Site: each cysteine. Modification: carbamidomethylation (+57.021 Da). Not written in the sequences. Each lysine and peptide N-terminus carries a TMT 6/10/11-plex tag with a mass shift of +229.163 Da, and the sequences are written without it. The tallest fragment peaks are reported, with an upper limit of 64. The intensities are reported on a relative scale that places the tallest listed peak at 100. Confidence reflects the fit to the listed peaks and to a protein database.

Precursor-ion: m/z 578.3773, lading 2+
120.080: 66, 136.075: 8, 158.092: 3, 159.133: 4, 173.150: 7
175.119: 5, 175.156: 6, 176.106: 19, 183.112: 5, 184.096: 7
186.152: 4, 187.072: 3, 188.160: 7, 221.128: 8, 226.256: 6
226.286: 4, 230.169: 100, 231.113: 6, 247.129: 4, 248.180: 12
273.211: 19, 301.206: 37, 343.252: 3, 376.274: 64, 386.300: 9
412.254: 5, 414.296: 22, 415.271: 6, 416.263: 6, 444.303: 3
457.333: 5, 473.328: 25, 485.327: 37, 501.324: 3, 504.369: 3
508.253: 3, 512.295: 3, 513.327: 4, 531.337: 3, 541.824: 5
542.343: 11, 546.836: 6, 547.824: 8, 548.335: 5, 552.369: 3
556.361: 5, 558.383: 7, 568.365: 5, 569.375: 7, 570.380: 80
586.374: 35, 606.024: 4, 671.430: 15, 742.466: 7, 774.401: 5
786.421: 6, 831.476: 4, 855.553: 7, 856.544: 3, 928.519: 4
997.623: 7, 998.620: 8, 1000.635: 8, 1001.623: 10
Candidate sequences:
#1 ALATPPK [firm, 99%]
Mods: only the fixed ones; Elemental formula: C48[13C]8H96N10[15N]2O13; Precursor mass error: -2.5 ppm; Bonds covered: 6 of 6; Protein's organism: Homo sapiens; Precursor neutral mass: 1154.740 Da; Order not fixed by the main ion series: none
Identified fragments: 230.169 is cleaved tag | 570.380 is y3 | 376.274 is y1 | 485.327 is b3 | 301.206 is b1 | 586.374 is b4 | 473.328 is y2 | 414.296 is b2 | 273.211 is a1 | 671.430 is y4 | 386.300 is a2 | 855.553 is y6 | 742.466 is y5 | 558.383 is a4 | 569.375 is precursor-H2O^2 | 568.365 is b4-H2O | 457.333 is a3 | 552.369 is y3-H2O

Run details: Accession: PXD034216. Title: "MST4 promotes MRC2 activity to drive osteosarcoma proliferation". Sampled organism(s): Homo sapiens. Experimental condition: strain: SaOS-2; material: osteosarcoma cells; tmt mix: MST4 overexpression and empty vector control, three replicates each. Proteins were subjected to digestion with trypsin. The mass spectrometer used was Orbitrap Fusion, with HCD as the fragmentation method.